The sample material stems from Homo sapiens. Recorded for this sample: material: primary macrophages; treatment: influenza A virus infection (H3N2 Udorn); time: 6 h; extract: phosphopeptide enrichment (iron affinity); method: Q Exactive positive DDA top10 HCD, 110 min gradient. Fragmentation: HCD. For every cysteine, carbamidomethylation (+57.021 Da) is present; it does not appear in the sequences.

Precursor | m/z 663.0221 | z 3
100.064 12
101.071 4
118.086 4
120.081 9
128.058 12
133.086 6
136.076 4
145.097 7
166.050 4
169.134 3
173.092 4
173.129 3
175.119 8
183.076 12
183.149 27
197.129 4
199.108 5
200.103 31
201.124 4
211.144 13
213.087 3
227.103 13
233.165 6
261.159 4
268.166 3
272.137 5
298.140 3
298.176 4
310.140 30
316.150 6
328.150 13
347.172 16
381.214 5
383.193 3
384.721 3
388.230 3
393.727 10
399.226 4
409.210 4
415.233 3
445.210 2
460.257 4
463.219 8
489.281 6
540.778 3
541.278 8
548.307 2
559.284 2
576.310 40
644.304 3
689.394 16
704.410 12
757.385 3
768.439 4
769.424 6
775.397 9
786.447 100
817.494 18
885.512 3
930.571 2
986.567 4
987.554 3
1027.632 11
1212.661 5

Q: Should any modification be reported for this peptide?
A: No reportable modification.

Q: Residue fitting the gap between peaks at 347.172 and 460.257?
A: Difference 113.085, in line with leucine or isoleucine (L/I) (residue mass 113.084).

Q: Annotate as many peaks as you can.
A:
mz,ion
175.119,y1
388.230,y3
489.281,y4
576.310,y5
689.394,y6
786.447,y7
393.727,y7²⁺
885.512,y8
986.567,y9
1212.661,y11
200.103,b2
347.172,b3
460.257,b4
775.397,b7
272.137,y2-NH3
559.284,y5-NH3
768.439,y7-H2O
769.424,y7-NH3
384.721,y7-H2O²⁺
183.076,b2-NH3
644.304,b6-H2O
757.385,b7-H2O
169.134,internal VP-CO
173.129,internal LS-CO
183.149,internal IP-CO
197.129,internal VP
199.108,internal PE-CO
201.124,internal LS
211.144,internal IP
227.103,internal PE
233.165,internal FL-CO
261.159,internal FL
298.140,internal LSD-H2O
298.176,internal TVP
310.140,internal PET-H2O
316.150,internal LSD
328.150,internal PET
399.226,internal PLST
463.219,internal FLSD
101.071,imm. Q
120.081,imm. F

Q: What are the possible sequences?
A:
#1 AQFLSDIPETVPLSTVNR - 0.99

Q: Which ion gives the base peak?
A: The signal at m/z 786.447 corresponds to y7, namely the last 7 residues (PLSTVNR), charge 1+.

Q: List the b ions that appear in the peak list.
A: b2, b3, b4 and b7.

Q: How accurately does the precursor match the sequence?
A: Theoretical m/z 663.0213; mass error +1.1 ppm.

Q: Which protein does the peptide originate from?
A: 3-ketoacyl-CoA thiolase, peroxisomal (ACAA1, P09110), residues 104 to 121.